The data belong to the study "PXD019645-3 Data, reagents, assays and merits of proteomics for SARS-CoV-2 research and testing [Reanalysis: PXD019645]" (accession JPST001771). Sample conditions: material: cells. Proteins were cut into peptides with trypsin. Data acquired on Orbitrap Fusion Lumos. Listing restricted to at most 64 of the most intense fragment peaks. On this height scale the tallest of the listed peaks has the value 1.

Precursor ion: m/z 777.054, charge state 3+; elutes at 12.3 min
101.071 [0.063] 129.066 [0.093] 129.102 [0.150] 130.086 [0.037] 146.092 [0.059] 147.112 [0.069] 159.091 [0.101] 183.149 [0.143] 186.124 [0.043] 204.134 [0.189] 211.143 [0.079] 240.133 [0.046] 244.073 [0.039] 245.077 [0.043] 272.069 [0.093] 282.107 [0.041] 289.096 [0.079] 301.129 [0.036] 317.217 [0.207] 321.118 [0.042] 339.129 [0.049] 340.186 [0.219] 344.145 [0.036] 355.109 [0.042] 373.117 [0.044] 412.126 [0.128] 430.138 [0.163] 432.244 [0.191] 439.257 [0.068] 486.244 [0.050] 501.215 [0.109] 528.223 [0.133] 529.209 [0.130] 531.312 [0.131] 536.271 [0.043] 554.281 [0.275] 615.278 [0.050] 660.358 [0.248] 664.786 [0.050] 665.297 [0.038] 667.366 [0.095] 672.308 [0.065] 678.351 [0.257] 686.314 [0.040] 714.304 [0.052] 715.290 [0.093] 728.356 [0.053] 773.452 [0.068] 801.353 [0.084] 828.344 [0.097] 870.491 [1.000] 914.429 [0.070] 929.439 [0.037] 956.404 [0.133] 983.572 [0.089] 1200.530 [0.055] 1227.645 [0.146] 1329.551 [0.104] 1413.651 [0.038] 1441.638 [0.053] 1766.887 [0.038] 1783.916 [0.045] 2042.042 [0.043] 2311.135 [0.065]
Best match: QC(+57.02)TGVWNQKDELPIEVDLGK
Estimated probability: 0.99
Intensity explained: 74%
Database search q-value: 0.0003
Ions assigned:
147.112	y1
204.134	y2
317.217	y3
432.244	y4
531.312	y5
660.358	y6
870.491	y8
983.572	y9
1227.645	y11
1783.916	y15
289.096	b2
129.102	y1-H2O
130.086	y1-NH3
186.124	y2-H2O
1766.887	y15-NH3
272.069	b2-NH3
373.117	b3-NH3
430.138	b4-NH3
528.223	b5-H2O
529.209	b5-NH3
714.304	b6-H2O
715.290	b6-NH3
828.344	b7-H2O
956.404	b8-H2O
1329.551	b11-NH3
664.786	b11-H2O++
1441.638	b12-H2O
101.071	a1
183.149	int LP-CO
211.143	int LP
245.077	int DE
301.129	int WN
340.186	int ELP
344.145	int EVD
439.257	int PIEV
554.281	int PIEVD
667.366	int PIEVDL
159.091	imm. W